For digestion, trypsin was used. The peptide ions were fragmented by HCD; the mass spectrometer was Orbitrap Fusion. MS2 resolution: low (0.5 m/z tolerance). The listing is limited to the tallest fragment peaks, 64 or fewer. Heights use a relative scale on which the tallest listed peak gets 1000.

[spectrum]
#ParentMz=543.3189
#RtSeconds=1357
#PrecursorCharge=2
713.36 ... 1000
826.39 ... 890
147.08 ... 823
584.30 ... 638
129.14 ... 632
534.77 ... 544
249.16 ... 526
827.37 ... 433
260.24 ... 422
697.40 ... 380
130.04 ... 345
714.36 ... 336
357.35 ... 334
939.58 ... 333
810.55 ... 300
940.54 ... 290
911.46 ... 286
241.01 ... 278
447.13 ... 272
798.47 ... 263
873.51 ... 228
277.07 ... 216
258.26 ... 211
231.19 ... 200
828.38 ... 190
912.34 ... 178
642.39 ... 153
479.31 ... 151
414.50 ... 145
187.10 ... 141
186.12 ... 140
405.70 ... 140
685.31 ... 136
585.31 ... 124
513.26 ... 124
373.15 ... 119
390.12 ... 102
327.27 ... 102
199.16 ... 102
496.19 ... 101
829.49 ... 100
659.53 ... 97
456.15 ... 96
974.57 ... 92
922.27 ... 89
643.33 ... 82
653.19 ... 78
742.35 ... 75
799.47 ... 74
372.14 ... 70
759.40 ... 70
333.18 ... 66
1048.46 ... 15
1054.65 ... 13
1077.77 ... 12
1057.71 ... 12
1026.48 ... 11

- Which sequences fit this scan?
  TRPSAAELLK
Match confidence: 0.99
Next best: n/a

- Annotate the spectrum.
  129.14 = y1-H2O, 147.08 = y1, 241.01 = b2-NH3, 258.26 = b2, 260.24 = y2, 327.27 = a3, 357.35 = b7^2+ or y7-H2O^2+, 373.15 = y3, 496.19 = b5-NH3, 513.26 = b5, 534.77 = parent-H2O^2+, 584.30 = b6, 585.31 = b6 M+1, 685.31 = a7, 713.36 = b7, 714.36 = b7 M+1, 798.47 = a8, 810.55 = y8-H2O, 826.39 = b8, 827.37 = b8 M+1, 939.58 = b9

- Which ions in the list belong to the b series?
  b2, b5, b6, b7, b8 and b9.